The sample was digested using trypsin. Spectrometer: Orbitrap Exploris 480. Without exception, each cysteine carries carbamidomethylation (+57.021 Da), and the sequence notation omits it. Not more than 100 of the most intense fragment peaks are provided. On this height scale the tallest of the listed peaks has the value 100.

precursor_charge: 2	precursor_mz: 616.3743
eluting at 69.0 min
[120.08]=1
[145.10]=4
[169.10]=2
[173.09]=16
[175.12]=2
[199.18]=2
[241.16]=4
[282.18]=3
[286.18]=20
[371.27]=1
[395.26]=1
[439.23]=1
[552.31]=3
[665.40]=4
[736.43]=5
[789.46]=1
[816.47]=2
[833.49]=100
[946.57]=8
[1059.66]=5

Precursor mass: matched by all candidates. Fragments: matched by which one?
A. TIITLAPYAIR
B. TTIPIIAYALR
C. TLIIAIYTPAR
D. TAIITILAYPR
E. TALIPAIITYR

TALIPAIITYR, option E. Matched b and y ions per candidate: 1 for A, 1 for B, 1 for C, 6 for D and 10 for E.

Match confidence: 99%
Identified fragments:
a2	145.10
internal-PA	169.10
b2	173.09
y1	175.12
internal-IPA	282.18
b3	286.18
internal-ALIP	395.26
y3	439.23
y4	552.31
y5	665.40
y6	736.43
y7-NH3	816.47
y7	833.49
y8	946.57
y9	1059.66